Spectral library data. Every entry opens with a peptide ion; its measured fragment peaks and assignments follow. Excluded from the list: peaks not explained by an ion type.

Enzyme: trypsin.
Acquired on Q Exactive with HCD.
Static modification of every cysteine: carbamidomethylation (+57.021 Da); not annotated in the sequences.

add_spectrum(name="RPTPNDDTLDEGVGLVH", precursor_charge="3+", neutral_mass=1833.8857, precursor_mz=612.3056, mz=[156.078,254.164,255.146,355.210,425.251,449.207,581.343,681.335,796.360,825.414,879.398,880.400,897.414], intensity=[80,27,51,35,39,55,34,37,56,72,46,46,100], assignment=["y_1","b_2","y_2","b_3","y_4","b_8^2","y_6","b_6","b_7","y_8","b_8-18","b_8-18+i","b_8"])
Est. probability: 99%

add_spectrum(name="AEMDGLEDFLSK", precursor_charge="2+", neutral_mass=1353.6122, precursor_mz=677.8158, mz=[102.056,104.054,120.081,129.103,173.093,201.087,234.147,247.075,494.295,609.326,738.368,908.470,1023.500,1154.533], intensity=[43,49,48,33,85,100,33,19,26,31,52,53,51,35], assignment=["imm. E","imm. M","imm. F","y_1-18","a_2","b_2","y_2","internal-MD","y_4","y_5","y_6","y_8","y_9","y_10"])
Est. probability: 99%

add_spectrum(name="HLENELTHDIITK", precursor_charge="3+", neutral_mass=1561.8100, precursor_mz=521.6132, mz=[110.072,129.103,130.087,147.113,215.141,223.156,230.151,243.135,248.161,251.151,253.094,362.186,363.715,467.226,474.331,545.251,601.798,623.279,726.418,736.356,819.403,827.467,837.420], intensity=[100,52,25,28,16,27,11,19,25,39,11,11,14,14,15,95,28,44,17,12,12,21,12], assignment=["imm. H","y_1-18","y_1-17","y_1","internal-LT","a_2","y_2-18","internal-LE","y_2","b_2","internal-HD","b_3-18","y_6^2","internal-LTHD","y_4","b_9^2","b_10^2","b_5","y_6","b_6","b_7-18","y_7","b_7"])
Est. probability: 99%

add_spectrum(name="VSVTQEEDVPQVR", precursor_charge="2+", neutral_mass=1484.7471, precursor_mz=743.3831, mz=[187.108,268.166,499.302,598.368,713.392,842.446,971.479,1200.597], intensity=[35,26,100,54,31,42,83,49], assignment=["b_2","b_3-18","y_4","y_5","y_6","y_7","y_8","y_10"])
Est. probability: 99%

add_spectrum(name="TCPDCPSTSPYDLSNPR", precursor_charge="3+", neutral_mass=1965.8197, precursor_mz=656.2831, mz=[136.076,175.120,213.088,233.129,234.091,255.146,261.125,262.087,272.172,345.124,373.119,376.153,473.249,481.242,524.758,586.331,634.198,701.363,864.433,961.480,1048.507,1149.555], intensity=[9,8,7,21,12,7,6,36,15,10,30,19,27,26,12,61,21,54,30,100,10,8], assignment=["imm. Y","y_1","internal-PD","internal-PY-28","a_2","y_2-17","internal-PY","b_2","y_2","internal-CPS","internal-CPD","internal-PYD","y_4","y_8^2","y_9^2","y_5","b_5","y_6","y_7","y_8","y_9","y_10"])
Est. probability: 99%